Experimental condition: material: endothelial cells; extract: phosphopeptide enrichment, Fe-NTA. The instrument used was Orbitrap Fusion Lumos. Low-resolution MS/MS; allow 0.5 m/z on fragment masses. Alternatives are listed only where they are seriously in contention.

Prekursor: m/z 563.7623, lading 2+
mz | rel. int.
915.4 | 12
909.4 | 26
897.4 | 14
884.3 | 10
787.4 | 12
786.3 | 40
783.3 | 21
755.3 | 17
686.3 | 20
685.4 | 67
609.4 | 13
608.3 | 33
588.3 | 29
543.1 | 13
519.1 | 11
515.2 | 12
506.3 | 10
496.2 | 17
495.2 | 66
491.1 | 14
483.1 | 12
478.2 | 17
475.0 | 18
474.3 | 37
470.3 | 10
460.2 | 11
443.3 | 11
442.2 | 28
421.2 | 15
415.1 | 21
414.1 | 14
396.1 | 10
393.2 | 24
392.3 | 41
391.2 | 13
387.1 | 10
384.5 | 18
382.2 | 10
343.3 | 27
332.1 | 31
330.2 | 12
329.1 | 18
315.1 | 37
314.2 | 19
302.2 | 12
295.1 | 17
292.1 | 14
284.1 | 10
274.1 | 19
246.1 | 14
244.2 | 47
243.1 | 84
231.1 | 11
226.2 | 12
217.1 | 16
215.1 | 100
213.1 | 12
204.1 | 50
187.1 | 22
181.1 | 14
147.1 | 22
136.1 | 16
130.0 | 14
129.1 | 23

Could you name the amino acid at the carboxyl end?
Lysine, K.

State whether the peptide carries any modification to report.
Yes - phosphorylation on T6.

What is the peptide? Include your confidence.
LETPNT[Phospho]FPK
Match confidence: firm
Other candidates: none

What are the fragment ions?
| m/z | ion |
|---|---|
| 129.1 | y1-H2O |
| 147.1 | y1 |
| 215.1 | a2 |
| 243.1 | b2 |
| 391.2 | y3 |
| 392.3 | y6++ |
| 474.3 | y4-H3PO4 |
| 588.3 | y5-H3PO4 |
| 685.4 | y6-H3PO4 |
| 686.3 | y5 |
| 783.3 | y6 |
| 786.3 | y7-H3PO4 |
| 787.4 | y7-H3PO4 13C |
| 884.3 | y7 |
| 915.4 | y8-H3PO4 |

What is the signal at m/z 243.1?
The annotation at m/z 243.1 is b2, which stands for the first 2 residues (LE), charge 1+.